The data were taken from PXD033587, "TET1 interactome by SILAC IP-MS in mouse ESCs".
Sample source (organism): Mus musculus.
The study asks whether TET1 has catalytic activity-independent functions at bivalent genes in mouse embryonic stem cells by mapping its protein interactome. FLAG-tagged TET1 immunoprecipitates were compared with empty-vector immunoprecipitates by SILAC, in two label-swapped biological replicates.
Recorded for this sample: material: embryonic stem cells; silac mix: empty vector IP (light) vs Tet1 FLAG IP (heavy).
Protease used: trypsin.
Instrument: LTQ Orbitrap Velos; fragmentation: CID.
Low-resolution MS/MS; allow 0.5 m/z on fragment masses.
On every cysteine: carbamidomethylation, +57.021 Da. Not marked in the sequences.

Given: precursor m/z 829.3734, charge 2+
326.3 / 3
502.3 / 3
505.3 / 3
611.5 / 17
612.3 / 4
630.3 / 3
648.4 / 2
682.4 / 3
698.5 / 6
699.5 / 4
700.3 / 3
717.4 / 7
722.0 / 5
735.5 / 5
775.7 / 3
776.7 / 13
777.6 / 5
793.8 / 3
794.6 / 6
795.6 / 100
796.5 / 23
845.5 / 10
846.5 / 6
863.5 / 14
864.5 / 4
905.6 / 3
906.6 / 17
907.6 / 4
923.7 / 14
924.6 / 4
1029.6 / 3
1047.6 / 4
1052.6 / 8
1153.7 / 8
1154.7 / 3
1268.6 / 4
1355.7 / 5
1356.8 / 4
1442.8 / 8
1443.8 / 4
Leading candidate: SQSSDTEQPSPTSGGGK[Label:13C(6)15N(2)]
Chance of being right: 0.99
Molecular formula: C58[13C]6H104N18[15N]2O31
Error: +0.2 ppm
Matched intensity: 84%
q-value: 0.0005
Protein: Eukaryotic translation initiation factor 4B (Eif4b, Q8BGD9)
Taxon: Mus musculus
What each peak is:
326.3 → y4
611.5 → y7
698.5 → y8
795.6 → y9
923.7 → y10
1052.6 → y11
1153.7 → y12
1268.6 → y13
1355.7 → y14
1442.8 → y15
722.0 → y15^2
505.3 → b5
735.5 → b7
863.5 → b8
1047.6 → b10
905.6 → y10-H2O
906.6 → y10-NH3
717.4 → b7-H2O
845.5 → b8-H2O
1029.6 → b10-H2O
612.3 → y7+i
796.5 → y9+i
864.5 → b8+i
907.6 → y10-NH3+i
924.6 → y10+i
1154.7 → y12+i
1356.8 → y14+i
1443.8 → y15+i